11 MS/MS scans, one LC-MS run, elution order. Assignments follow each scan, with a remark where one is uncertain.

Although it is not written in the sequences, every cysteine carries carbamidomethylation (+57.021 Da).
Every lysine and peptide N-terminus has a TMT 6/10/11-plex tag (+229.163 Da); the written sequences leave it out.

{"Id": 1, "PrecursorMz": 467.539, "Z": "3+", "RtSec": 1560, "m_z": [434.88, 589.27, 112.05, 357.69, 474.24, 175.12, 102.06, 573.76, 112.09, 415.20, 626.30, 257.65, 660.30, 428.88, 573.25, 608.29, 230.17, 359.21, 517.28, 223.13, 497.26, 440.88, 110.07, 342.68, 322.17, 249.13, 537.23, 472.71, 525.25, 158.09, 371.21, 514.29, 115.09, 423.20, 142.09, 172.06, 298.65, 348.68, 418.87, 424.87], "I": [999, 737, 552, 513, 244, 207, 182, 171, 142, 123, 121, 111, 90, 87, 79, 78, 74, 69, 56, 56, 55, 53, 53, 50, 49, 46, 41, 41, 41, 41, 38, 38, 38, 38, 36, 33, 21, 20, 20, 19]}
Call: EDDAES(ph)GGRR (0.99)
Elemental formula: C48[13C]4H87N17[15N]O25P
Precursor neutral mass: 1399.595 Da
Assigned peaks: 175.12: y1 | 223.13: y4++ | 359.21: b1 | 474.24: b2 | 589.27: b3 | 660.30: b4 | 158.09: y1-NH3 | 371.21: y3-NH3 | 514.29: y5-H3PO4 | 257.65: y5-H3PO4++ | 322.17: y6-H3PO4++ | 357.69: y7-H3PO4++ | 415.20: y8-H3PO4++ | 472.71: y9-H3PO4++ | 434.88: p-H3PO4+++ | 102.06: E immonium | 112.09: R-NH3 immonium | 230.17: tag ion

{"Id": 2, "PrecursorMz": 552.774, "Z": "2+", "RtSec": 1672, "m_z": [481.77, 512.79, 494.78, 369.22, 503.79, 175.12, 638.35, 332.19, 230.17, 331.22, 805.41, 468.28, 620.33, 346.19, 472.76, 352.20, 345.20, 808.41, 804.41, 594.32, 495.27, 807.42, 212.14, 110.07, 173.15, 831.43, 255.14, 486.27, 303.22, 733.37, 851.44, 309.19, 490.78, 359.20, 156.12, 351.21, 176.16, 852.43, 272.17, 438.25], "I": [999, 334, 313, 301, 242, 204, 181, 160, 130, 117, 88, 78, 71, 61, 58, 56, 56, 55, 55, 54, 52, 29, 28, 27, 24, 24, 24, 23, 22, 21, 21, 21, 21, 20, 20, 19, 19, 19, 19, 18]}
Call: THTS(ph)PPR (0.98)
Elemental formula: C41[13C]4H75N13[15N]O16P
Precursor neutral mass: 1103.533 Da
Assigned peaks: 175.12: y1 | 272.17: y2 | 369.22: y3 | 331.22: b1 | 468.28: b2 | 255.14: y2-NH3 | 351.21: y3-H2O | 352.20: y3-NH3 | 438.25: y4-H3PO4 | 638.35: b4-H3PO4 | 303.22: a1 | 503.79: p-H3PO4++ | 110.07: H immonium | 230.17: tag ion

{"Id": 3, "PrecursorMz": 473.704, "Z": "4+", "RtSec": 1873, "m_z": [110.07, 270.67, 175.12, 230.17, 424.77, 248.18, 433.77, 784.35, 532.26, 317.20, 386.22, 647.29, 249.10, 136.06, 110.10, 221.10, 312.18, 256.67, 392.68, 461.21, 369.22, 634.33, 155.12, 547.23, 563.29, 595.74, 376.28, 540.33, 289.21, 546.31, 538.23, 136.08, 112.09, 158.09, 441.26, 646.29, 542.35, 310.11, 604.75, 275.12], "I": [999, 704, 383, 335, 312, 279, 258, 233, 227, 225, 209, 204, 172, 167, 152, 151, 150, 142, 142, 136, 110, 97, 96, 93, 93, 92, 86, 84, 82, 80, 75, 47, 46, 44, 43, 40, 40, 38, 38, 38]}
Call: SS(ph)SLDGDHHDGYHR (0.75); else SSS(ph)LDGDHHDGYHR (0.15)
Precursor neutral mass: 1890.787 Da
Assigned peaks for the first candidate: 175.12: y1 | 312.18: y2 | 532.26: y4 | 647.29: y5 | 784.35: y6 | 392.68: y6++ | 461.21: y7++ | 547.23: y9++ | 604.75: y10++ | 317.20: b1 | 158.09: y1-NH3 | 538.23: y9-H2O++ | 595.74: y10-H2O++ | 386.22: b2-H3PO4 | 289.21: a1 | 275.12: HH internal | 310.11: GDH internal | 110.07: H immonium | 112.09: R-NH3 immonium | 136.08: Y immonium | 230.17: tag ion

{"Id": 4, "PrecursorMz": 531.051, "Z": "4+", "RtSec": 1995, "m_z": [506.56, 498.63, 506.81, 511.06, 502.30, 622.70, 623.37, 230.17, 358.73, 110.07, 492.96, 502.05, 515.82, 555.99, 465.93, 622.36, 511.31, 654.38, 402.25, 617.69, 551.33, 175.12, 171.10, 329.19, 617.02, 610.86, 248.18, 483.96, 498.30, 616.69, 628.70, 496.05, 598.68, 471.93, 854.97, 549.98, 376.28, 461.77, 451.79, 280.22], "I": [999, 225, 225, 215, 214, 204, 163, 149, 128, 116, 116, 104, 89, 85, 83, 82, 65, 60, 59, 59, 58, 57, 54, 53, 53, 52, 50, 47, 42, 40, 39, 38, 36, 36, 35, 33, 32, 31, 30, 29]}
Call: KSEVQAHS(ph)PSRK (0.99)
Elemental formula: C80[13C]12H157N23[15N]3O28P
Precursor neutral mass: 2120.175 Da
Assigned peaks: 376.28: y1 | 358.73: y4++ | 402.25: b3++ | 451.79: b4++ | 515.82: b5++ | 551.33: b6++ | 461.77: y6-H3PO4++ | 610.86: b7-H2O++ | 654.38: b8-H3PO4++ | 506.56: p-H3PO4++++ | 110.07: H immonium | 230.17: tag ion | 506.81: p-H3PO4++++ M+1

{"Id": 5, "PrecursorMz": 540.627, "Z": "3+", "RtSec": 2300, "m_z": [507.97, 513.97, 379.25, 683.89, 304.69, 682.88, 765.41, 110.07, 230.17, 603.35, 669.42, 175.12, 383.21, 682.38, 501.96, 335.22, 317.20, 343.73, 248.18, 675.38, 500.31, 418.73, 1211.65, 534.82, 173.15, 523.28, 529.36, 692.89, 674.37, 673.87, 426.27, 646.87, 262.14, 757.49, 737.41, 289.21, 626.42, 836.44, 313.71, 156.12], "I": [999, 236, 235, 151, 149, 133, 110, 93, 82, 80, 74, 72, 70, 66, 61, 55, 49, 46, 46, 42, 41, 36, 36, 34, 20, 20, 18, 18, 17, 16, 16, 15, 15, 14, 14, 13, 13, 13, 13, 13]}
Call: SHS(ph)LEAPGKR (0.99)
Elemental formula: C61[13C]8H117N18[15N]2O22P
Precursor neutral mass: 1618.859 Da
Assigned peaks: 175.12: y1 | 343.73: y4++ | 757.49: y5 | 379.25: y5++ | 500.31: y7++ | 317.20: b1 | 669.42: y4-NH3 | 335.22: y4-NH3++ | 534.82: y8-H3PO4++ | 603.35: y9-H3PO4++ | 523.28: b3-H3PO4 | 262.14: b3-H3PO4++ | 765.41: b5-H3PO4 | 383.21: b5-H3PO4++ | 836.44: b6-H3PO4 | 418.73: b6-H3PO4++ | 289.21: a1 | 426.27: a2 | 507.97: p-H3PO4+++ | 110.07: H immonium | 230.17: tag ion

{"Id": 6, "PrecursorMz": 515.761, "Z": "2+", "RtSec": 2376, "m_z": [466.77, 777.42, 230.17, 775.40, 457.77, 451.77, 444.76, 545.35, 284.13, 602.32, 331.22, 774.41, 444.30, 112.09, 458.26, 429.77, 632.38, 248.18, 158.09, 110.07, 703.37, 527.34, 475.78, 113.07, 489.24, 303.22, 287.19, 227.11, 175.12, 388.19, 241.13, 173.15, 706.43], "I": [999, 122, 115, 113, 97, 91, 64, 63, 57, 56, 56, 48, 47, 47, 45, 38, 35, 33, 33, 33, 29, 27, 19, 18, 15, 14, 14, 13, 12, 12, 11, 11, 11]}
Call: TLTSGS(ph)R (0.90); else TLTS(ph)GSR (0.10)
Elemental formula: C36[13C]4H73N11[15N]O17P
Precursor neutral mass: 1029.507 Da
Assigned peaks for the first candidate: 175.12: y1 | 331.22: b1 | 444.30: b2 | 545.35: b3 | 632.38: b4 | 158.09: y1-NH3 | 388.19: y4-H3PO4 | 489.24: y5-H3PO4 | 602.32: y6-H3PO4 | 527.34: b3-H2O | 303.22: a1 | 466.77: p-H3PO4++ | 112.09: R-NH3 immonium | 230.17: tag ion

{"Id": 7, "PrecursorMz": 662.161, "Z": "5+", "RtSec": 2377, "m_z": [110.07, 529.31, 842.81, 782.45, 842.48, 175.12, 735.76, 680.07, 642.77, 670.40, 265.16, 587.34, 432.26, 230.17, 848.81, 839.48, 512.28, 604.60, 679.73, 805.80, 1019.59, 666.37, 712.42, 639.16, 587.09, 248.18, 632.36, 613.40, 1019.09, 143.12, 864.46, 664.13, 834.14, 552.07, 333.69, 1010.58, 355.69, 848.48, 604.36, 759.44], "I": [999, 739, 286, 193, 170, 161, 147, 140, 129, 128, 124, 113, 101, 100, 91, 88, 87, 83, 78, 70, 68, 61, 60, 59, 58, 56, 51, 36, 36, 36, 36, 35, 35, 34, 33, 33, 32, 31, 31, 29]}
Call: GHSAQIAKPIRPGQHPAAS(ph)PTHPGTVR (0.85)
Elemental formula: C136[13C]8H235N44[15N]2O41P
Precursor neutral mass: 3305.769 Da
Assigned peaks: 175.12: y1 | 432.26: y4 | 529.31: y5 | 265.16: y5++ | 666.37: y6 | 333.69: y6++ | 864.46: y8 | 355.69: b5++ | 1019.09: b15++ | 679.73: b15+++ | 735.76: b17+++ | 759.44: b18+++ | 512.28: y5-NH3 | 1010.58: b15-NH3++ | 110.07: H immonium | 230.17: tag ion | 680.07: b15+++ M+1 | 1019.59: b15++ M+1

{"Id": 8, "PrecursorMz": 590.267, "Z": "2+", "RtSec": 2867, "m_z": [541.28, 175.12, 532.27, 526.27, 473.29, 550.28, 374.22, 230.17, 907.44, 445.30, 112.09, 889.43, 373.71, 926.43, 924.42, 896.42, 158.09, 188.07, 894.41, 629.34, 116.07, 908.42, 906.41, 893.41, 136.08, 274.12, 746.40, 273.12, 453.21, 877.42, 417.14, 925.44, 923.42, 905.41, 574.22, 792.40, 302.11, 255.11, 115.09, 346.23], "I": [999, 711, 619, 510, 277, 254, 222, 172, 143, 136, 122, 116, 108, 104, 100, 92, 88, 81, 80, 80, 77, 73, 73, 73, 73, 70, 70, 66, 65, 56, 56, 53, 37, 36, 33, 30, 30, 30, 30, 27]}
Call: GSVSS(ph)YDR (0.70); else GSVS(ph)SYDR (0.30)
Precursor neutral mass: 1178.519 Da
Assigned peaks for the first candidate: 175.12: y1 | 453.21: y3 | 374.22: b2 | 473.29: b3 | 158.09: y1-NH3 | 273.12: y2-NH3 | 629.34: b5-H3PO4 | 792.40: b6-H3PO4 | 907.44: b7-H3PO4 | 346.23: a2 | 445.30: a3 | 541.28: p-H3PO4++ | 112.09: R-NH3 immonium | 136.08: Y immonium | 230.17: tag ion

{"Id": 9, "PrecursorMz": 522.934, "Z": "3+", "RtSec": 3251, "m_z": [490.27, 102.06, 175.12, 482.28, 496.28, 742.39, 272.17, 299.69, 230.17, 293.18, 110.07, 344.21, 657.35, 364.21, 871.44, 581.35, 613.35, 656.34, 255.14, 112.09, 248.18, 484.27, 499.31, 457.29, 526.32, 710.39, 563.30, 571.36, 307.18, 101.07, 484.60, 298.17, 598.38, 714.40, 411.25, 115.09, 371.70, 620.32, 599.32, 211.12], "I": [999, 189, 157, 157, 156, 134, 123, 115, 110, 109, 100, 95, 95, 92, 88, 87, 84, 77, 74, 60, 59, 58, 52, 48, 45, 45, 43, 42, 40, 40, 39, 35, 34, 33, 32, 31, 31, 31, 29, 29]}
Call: NLS(ph)SEEVARPR (0.80); else NLSS(ph)EEVARPR (0.15)
Precursor neutral mass: 1565.780 Da
Assigned peaks for the first candidate: 175.12: y1 | 272.17: y2 | 499.31: y4 | 598.38: y5 | 299.69: y5++ | 364.21: y6++ | 344.21: b1 | 457.29: b2 | 255.14: y2-NH3 | 411.25: y3-NH3 | 482.28: y4-NH3 | 581.35: y5-NH3 | 710.39: y6-NH3 | 563.30: y10-H3PO4++ | 526.32: b3-H3PO4 | 613.35: b4-H3PO4 | 742.39: b5-H3PO4 | 871.44: b6-H3PO4 | 599.32: b9-H3PO4++ | 490.27: p-H3PO4+++ | 102.06: E immonium | 112.09: R-NH3 immonium | 230.17: tag ion

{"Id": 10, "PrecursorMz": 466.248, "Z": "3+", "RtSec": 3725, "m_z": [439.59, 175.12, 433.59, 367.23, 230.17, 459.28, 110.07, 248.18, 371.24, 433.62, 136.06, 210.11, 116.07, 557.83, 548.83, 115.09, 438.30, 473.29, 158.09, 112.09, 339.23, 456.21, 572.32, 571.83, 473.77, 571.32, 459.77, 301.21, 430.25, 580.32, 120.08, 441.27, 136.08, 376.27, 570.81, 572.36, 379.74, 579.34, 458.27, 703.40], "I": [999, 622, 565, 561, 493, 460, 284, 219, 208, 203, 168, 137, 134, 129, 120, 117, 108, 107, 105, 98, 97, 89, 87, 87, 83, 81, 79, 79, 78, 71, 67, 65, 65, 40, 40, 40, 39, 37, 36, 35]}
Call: AASPFRS(ph)PVR (0.99)
Elemental formula: C56[13C]4H99N17[15N]O18P
Precursor neutral mass: 1395.722 Da
Assigned peaks: 175.12: y1 | 371.24: y3 | 301.21: b1 | 459.28: b3 | 703.40: b5 | 430.25: b6++ | 158.09: y1-NH3 | 441.27: b3-H2O | 433.59: p-H3PO4+++ | 112.09: R-NH3 immonium | 120.08: F immonium | 230.17: tag ion

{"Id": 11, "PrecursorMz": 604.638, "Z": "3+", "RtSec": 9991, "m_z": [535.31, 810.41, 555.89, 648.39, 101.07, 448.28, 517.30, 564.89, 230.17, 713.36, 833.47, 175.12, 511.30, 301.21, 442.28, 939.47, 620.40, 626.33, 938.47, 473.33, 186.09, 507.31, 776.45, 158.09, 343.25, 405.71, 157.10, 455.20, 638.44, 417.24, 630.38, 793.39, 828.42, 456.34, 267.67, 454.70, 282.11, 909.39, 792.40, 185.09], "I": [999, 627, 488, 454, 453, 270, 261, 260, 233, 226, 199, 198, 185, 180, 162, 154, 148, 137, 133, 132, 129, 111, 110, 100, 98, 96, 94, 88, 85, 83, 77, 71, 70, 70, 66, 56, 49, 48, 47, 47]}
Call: AFSIQGAPSDS(ph)GPLR (0.90)
Elemental formula: C73[13C]4H124N20[15N]O27P
Precursor neutral mass: 1810.892 Da
Assigned peaks: 175.12: y1 | 442.28: y4 | 454.70: y8++ | 301.21: b1 | 448.28: b2 | 535.31: b3 | 648.39: b4 | 776.45: b5 | 833.47: b6 | 158.09: y1-NH3 | 511.30: y5-H3PO4 | 626.33: y6-H3PO4 | 713.36: y7-H3PO4 | 810.41: y8-H3PO4 | 405.71: y8-H3PO4++ | 938.47: y10-H3PO4 | 517.30: b3-H2O | 630.38: b4-H2O | 507.31: a3 | 620.40: a4 | 157.10: PS-CO internal | 185.09: PS internal | 186.09: QG internal | 101.07: Q immonium | 230.17: tag ion | 939.47: y10-H3PO4 M+1

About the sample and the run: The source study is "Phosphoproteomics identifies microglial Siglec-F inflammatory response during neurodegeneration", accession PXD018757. The biological source of the sample is Mus musculus. Phosphoproteomics of mouse models of neurodegeneration (CK-p25, 5XFAD, Tau P301S) in hippocampus and cortex, compared with wild-type or control mice. TMT-multiplexed peptides were enriched for phosphotyrosine, MAPK/CDK substrate motifs or global phosphopeptides. Urea lysis, trypsin digestion, TMT 6/10-plex labelling, pTyr IP plus IMAC, pSer/pThr motif IP, high-pH fractionation, Fe-NTA; nanoLC-MS/MS on Q Exactive Plus/HF-X Orbitrap, HCD. The sample: method: TMT labelled, phosphopeptide enrichment, LC-MS/MS. Proteolysis was carried out with trypsin. The peptide ions were fragmented by HCD.